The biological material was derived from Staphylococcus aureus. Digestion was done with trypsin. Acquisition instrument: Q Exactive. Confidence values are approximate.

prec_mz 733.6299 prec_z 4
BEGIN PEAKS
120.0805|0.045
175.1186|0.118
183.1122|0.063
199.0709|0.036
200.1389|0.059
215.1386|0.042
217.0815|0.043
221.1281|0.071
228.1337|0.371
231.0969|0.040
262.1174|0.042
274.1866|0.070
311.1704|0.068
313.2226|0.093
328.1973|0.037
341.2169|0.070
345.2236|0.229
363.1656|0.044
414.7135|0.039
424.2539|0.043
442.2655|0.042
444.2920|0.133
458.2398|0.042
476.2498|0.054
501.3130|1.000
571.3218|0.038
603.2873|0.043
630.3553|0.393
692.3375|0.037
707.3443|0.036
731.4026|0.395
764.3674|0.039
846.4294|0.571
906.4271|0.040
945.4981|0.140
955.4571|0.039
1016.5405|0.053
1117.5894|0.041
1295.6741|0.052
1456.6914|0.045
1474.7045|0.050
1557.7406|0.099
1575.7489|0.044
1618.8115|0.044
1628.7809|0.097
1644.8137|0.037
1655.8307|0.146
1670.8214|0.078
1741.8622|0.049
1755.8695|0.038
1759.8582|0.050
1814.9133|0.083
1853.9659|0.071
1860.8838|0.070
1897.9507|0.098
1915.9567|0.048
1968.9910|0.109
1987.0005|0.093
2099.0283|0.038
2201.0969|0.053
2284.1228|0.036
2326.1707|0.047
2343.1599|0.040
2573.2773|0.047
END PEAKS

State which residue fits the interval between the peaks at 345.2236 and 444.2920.
The gap equals 99.0684 and corresponds to valine (V), which has a residue mass of 99.0684.

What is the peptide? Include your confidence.
1. AGVITFNLQDVHPHDVATAVDTEGVAVR: high

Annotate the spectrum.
{"y1": 175.1186, "y2": 274.1866, "y3": 345.2236, "y4": 444.2920, "y5": 501.3130, "y6": 630.3553, "y7": 731.4026, "y8": 846.4294, "y9": 945.4981, "y10": 1016.5405, "y11": 1117.5894, "y22": 2343.1599, "b3": 228.1337, "b4": 341.2169, "b5": 442.2655, "b12": 1295.6741, "b15": 1644.8137, "b17": 1814.9133, "b18": 1915.9567, "b19": 1987.0005, "b21": 2201.0969, "y3-17": 328.1973, "y8-18^2+": 414.7135, "y16-18": 1618.8115, "y17-18": 1755.8695, "y24-18": 2573.2773, "b5-18": 424.2539, "b6-18": 571.3218, "b18-18": 1897.9507, "b19-18": 1968.9910, "b22-18": 2284.1228, "a3": 200.1389, "a4": 313.2226, "internal DT-18": 199.0709, "internal IT": 215.1386, "internal DT": 217.0815, "internal TE": 231.0969, "internal FN": 262.1174, "internal TFN": 363.1656, "internal ITFN": 476.2498, "imm. F": 120.0805}

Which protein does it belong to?
Probable cysteine desulfurase (csd, P63518), residues 336 to 363.

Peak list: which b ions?
b3, b4, b5, b12, b15, b17, b18, b19 and b21.

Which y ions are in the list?
y1, y2, y3, y4, y5, y6, y7, y8, y9, y10, y11 and y22.

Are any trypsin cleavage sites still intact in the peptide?
No missed sites.